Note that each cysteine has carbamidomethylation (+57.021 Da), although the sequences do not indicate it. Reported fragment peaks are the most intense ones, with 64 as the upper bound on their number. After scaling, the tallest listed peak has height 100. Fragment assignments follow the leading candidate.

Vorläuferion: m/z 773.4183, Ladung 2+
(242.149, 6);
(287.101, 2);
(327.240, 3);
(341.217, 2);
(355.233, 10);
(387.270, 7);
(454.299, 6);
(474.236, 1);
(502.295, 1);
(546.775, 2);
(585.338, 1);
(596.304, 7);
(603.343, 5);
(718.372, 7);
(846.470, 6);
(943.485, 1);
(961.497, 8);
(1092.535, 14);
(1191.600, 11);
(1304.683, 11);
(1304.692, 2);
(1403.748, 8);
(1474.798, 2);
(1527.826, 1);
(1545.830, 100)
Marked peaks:
ion	m/z
y3 +LVR	387.270
y4 +D	502.295
y5 +T	603.343
y6 +D	718.372
y7 +K	846.470
y8 +D	961.497
y9 +M	1092.535
y9++	546.775
y10 +V	1191.600
y10++	596.304
y11 +I	1304.683
y12 +V	1403.748
y13 +A	1474.798
b3 +AAV	242.149
b4 +I	355.233
b5 +V	454.299
b6 +M	585.338
b9 +DKD	943.485
a4	327.240
parent	1545.830
int(VMDK)	474.236
Peptide candidates:
1) AAVIVMDKDTDLVR (0.99)
PTMs: none; Chemical formula: C66H116N18O22S; Theoretical neutral mass: 1544.8232 Da; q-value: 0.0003; Specificity: one end was not made by the enzyme

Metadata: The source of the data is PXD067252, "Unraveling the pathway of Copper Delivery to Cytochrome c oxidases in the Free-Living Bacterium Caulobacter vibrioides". The biological source of the sample is Caulobacter vibrioides NA1000. Recorded for this sample: strain: NA1000; material: whole cells. The peptides come from proteins digested with trypsin. These spectra were measured on timsTOF Pro.